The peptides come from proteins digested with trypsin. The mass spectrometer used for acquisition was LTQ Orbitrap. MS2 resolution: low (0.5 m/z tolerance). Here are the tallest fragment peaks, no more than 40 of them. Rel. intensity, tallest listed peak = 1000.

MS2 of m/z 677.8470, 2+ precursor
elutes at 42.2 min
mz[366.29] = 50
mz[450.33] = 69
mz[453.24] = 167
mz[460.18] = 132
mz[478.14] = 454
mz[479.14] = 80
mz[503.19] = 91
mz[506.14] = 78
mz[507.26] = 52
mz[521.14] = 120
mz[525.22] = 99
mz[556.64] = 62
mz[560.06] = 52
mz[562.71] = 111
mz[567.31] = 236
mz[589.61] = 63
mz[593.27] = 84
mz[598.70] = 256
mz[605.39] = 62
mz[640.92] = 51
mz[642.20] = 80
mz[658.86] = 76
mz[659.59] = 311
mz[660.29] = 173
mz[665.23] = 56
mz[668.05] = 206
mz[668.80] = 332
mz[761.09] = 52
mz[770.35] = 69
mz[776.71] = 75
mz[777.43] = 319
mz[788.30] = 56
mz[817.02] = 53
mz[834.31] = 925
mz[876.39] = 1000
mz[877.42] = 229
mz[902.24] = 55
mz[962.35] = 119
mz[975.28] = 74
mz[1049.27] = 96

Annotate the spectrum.
834.31: y8 | 668.80: precursor-H2O^2+ | 777.43: y7 | 598.70: y11^2+ | 567.31: y5 | 453.24: y4 | 521.14: b5 | 962.35: y9 | 525.22: y10^2+ | 1049.27: y10 | 503.19: b5-H2O | 642.20: y12^2+ | 770.35: b8-H2O | 788.30: b8 | 902.24: b9 | 560.06: b6-H2O | 366.29: y3

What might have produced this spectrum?
1. ASFSQGPINSANR[+6.0201] 99%

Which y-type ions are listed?
y3, y4, y5, y7, y8, y9, y10, y11 and y12.

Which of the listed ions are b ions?
b5, b8 and b9.

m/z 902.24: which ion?
m/z 902.24 = b9; the first 9 residues (ASFSQGPIN), charge 1+.

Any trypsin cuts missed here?
No missed cleavages.